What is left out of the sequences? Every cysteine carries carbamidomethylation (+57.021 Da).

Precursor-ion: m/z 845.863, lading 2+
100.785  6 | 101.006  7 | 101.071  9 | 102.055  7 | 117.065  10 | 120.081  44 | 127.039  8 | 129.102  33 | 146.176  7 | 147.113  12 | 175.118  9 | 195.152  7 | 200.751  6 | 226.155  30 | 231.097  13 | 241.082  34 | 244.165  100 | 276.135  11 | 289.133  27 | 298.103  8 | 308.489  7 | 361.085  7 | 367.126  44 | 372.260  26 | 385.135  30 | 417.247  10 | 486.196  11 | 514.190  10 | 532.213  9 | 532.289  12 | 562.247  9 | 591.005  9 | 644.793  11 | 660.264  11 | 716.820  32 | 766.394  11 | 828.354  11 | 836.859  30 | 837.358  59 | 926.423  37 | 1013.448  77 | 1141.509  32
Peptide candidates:
1. EEGSFQSCSFCKPK - firm
Modifications: only the fixed ones
Chemical formula: C71H107N19O25S2
Calculated monoisotopic mass: 1689.7127 Da
Share of listed intensity explained: 80%
Bonds covered: 10 of 13
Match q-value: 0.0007
Protein: Gremlin-1 (GREM1, A0ABI7ZSN2)
Protein positions: 190-203
Taxon: Felis catus
Precursor neutral mass: 1689.711 Da
Peak assignments: 101.071 [imm(Q)], 102.055 [a1], 120.081 [imm(F)], 129.102 [y1-H2O], 147.113 [y1], 226.155 [y2-H2O], 231.097 [a2], 241.082 [b2-H2O], 244.165 [y2], 276.135 [internal FQ], 289.133 [internal CK], 298.103 [b3-H2O], 372.260 [y3], 385.135 [b4-H2O], 532.289 [y4], 562.247 [y9-H2O^2], 644.793 [y10^2], 660.264 [b6-H2O], 716.820 [y12^2], 766.394 [y6], 836.859 [p-H2O^2], 837.358 [p-NH3^2], 926.423 [y7], 1013.448 [y8], 1141.509 [y9]

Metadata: This one is from Felis catus. The sample: strain: domestic short hair; material: kidney; health: AA amyloidosis with renal failure; setting: animal shelter. Proteolysis: trypsin. Data were collected with HCD fragmentation on Q Exactive.